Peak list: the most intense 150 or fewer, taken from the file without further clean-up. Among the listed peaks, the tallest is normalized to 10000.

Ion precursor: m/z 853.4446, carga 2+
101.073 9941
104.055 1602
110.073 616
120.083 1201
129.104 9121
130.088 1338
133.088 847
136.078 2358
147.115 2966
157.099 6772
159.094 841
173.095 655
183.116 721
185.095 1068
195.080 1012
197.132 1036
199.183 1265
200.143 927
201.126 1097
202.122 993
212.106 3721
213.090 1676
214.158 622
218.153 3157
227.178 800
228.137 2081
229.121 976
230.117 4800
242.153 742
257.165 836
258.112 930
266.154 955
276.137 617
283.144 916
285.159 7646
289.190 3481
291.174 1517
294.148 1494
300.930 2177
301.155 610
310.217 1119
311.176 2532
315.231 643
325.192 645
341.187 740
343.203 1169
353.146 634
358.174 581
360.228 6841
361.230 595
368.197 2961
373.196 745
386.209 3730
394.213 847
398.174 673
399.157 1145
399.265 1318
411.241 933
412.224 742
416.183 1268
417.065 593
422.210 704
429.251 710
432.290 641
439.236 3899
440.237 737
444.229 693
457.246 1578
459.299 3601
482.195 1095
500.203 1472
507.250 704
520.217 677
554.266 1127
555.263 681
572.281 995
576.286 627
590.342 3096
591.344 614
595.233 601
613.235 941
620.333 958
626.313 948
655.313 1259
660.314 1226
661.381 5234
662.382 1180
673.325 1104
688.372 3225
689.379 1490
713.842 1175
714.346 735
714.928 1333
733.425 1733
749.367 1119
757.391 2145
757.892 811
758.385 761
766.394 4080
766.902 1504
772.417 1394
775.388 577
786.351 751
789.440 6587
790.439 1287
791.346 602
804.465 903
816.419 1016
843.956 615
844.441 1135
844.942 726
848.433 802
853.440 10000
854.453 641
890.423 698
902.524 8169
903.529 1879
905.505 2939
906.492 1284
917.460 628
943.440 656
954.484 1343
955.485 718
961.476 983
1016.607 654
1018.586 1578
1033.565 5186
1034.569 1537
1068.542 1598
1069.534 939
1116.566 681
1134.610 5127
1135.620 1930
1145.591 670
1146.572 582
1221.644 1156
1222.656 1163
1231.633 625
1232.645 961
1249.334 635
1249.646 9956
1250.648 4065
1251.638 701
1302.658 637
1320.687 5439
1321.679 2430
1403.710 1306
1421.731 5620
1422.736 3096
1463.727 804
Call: GVQTADTMLQAMVAAAK
ID confidence: 0.99
Backbone bonds with an ion: 15 of 16; Protein: Dihydroorotase (pyrC, A0A9Q3XU63); Taxon: Leuconostoc gasicomitatum; Neutral mass: 1704.875 Da
Annotated peaks:
  101.073 Q immonium
  104.055 M immonium
  129.104 a2
  130.088 y1-NH3
  147.115 y1
  157.099 b2
  173.095 TA internal
  200.143 y2-H2O
  201.126 y2-NH3
  202.122 QT-CO internal
  212.106 QT-H2O internal
  214.158 LQ-CO internal
  218.153 y2
  228.137 VQ internal
  230.117 QT internal
  242.153 LQ internal
  257.165 a3
  283.144 QTA-H2O internal
  285.159 b3
  289.190 y3
  301.155 QTA internal
  343.203 y4-NH3
  360.228 y4
  361.230 y4 iso1
  368.197 b4-H2O
  373.196 MLQ internal
  386.209 b4
  416.183 QTAD internal
  429.251 a5
  439.236 b5-H2O
  440.237 b5-H2O iso1
  457.246 b5
  459.299 y5
  554.266 b6-H2O
  572.281 b6
  590.342 y6
  591.344 y6 iso1
  655.313 b7-H2O
  661.381 y7
  662.382 y7 iso1
  673.325 b7
  766.394 y15-H2O^2
  766.902 y15-H2O^2 iso1
  772.417 y8-NH3
  786.351 b8-H2O
  789.440 y8
  790.439 y8 iso1
  816.419 y16-NH3^2
  844.441 p-H2O^2
  844.942 p-H2O^2 iso1
  853.440 p^2
  902.524 y9
  903.529 y9 iso1
  917.460 b9
  1033.565 y10
  1034.569 y10 iso1
  1134.610 y11
  1135.620 y11 iso1
  1231.633 y12-H2O
  1249.646 y12
  1250.648 y12 iso1
  1320.687 y13
  1321.679 y13 iso1
  1403.710 y14-H2O
  1421.731 y14
  1422.736 y14 iso1

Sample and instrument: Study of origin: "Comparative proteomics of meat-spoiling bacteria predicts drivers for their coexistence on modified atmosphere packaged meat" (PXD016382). Sample details: material: bacterial cells; medium: meat simulation medium; time: exponential growth phase. The peptides come from proteins digested with trypsin. For these measurements the instrument was Q Exactive HF-X and fragmentation was done by HCD.